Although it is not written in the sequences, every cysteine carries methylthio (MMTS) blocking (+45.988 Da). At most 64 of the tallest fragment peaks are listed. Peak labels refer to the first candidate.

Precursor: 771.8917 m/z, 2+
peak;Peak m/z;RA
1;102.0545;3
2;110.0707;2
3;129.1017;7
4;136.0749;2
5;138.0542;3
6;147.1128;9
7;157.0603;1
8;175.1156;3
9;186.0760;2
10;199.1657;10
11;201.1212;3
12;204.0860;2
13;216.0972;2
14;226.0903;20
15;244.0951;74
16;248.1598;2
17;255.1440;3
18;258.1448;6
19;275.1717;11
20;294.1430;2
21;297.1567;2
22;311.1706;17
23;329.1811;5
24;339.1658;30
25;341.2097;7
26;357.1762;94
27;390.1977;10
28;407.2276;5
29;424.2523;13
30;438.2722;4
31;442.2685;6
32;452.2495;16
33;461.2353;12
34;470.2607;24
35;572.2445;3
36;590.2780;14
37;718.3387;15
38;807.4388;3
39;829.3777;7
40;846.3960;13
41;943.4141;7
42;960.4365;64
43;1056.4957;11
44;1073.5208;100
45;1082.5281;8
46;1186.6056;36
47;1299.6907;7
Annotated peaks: 147.1128 y1 +K, 275.1717 y2 +Q, 390.1977 y3 +D, 461.2353 y4 +A, 590.2780 y5 +E, 718.3387 y6 +Q, 846.3960 y7 +Q, 960.4365 y8 +N, 1073.5208 y9 +L, 1186.6056 y10 +I, 1299.6907 y11 +L, 244.0951 b2 +EN, 357.1762 b3 +L, 470.2607 b4 +I, 129.1017 y1-18, 258.1448 y2-17, 943.4141 y8-17, 1056.4957 y9-17, 339.1658 b3-18, 452.2495 b4-18, 807.4388 b7-18, 102.0545 a1, 216.0972 a2, 329.1811 a3, 442.2685 a4
Candidate: ENLILNQQEADQK, probability 0.99
Precursor error: +0.2 ppm
Matched intensity: 83%
Cleavages seen: 11 of 12
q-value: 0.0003
Precursor neutral mass: 1541.769 Da
Order not fixed by the main ion series: E1-N2

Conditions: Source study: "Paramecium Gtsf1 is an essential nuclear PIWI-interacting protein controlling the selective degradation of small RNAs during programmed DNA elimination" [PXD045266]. Biological source: Paramecium triaurelia. Conditions of this sample: strain: 51; material: whole cells; time: about 1.5 h before onset of autogamy; extract: anti-FLAG immunoprecipitation. Digest: trypsin. MS/MS acquired on LTQ Orbitrap Elite.